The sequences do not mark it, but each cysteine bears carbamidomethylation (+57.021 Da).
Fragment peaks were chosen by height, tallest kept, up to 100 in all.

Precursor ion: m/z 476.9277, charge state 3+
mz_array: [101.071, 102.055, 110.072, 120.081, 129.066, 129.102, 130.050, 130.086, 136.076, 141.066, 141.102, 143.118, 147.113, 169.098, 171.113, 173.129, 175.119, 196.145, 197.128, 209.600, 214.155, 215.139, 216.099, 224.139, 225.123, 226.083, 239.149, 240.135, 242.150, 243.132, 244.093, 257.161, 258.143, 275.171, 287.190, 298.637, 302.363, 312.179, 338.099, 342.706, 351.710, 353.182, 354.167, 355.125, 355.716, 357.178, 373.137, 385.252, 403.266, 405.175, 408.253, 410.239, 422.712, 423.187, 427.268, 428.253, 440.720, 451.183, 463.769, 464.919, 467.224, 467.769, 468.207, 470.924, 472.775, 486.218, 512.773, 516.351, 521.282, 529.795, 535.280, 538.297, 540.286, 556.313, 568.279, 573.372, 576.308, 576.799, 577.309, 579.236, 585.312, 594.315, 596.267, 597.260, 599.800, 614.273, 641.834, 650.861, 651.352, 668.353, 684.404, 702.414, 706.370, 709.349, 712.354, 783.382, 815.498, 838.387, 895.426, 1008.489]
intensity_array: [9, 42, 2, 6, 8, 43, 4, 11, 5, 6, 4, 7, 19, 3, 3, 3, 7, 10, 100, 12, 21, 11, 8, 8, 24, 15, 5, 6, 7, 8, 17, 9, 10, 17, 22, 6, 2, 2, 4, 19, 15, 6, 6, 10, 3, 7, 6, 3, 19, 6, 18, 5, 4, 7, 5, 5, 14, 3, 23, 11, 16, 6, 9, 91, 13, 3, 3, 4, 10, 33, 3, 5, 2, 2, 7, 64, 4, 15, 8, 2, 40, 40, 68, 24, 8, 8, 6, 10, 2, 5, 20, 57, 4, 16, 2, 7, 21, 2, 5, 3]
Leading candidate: QLENELEGLKQK - near certain, 99%
Modifications: none
Elemental formula: C61H105N17O22
Monoisotopic mass: 1427.7620 Da
Precursor mass error: -0.5 ppm
Cleavages seen: 11 of 11
Neutral mass: 1427.761 Da
Peak annotations: 147.113 (y1), 275.171 (y2), 403.266 (y3), 516.351 (y4), 573.372 (y5), 287.190 (y5++), 702.414 (y6), 351.710 (y6++), 815.498 (y7), 408.253 (y7++), 472.775 (y8++), 529.795 (y9++), 594.315 (y10++), 650.861 (y11++), 242.150 (b2), 614.273 (b5), 641.834 (b11++), 129.102 (y1-H2O), 130.086 (y1-NH3), 257.161 (y2-H2O), 258.143 (y2-NH3), 684.404 (y6-H2O), 342.706 (y6-H2O++), 463.769 (y8-H2O++), 521.282 (y9-NH3++), 585.312 (y10-H2O++), 224.139 (b2-H2O), 225.123 (b2-NH3), 353.182 (b3-H2O), 354.167 (b3-NH3), 467.224 (b4-H2O), 468.207 (b4-NH3), 596.267 (b5-H2O), 709.349 (b6-H2O), 838.387 (b7-H2O), 101.071 (a1), 214.155 (a2), 470.924 (precursor-H2O+++), 143.118 (int. GL-CO), 171.113 (int. GL), 215.139 (int. LE-CO), 216.099 (int. EN-CO), 226.083 (int. EN-H2O), 243.132 (int. LE), 244.093 (int. EN), 355.125 (int. ENE-H2O), 357.178 (int. LEN), 373.137 (int. ENE), 427.268 (int. GLKQ), 428.253 (int. EGLK), 486.218 (int. LENE), 102.055 (imm(E))

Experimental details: The sample was prepared from Homo sapiens. Peptides were produced with trypsin as the protease. Spectra were acquired by HCD fragmentation.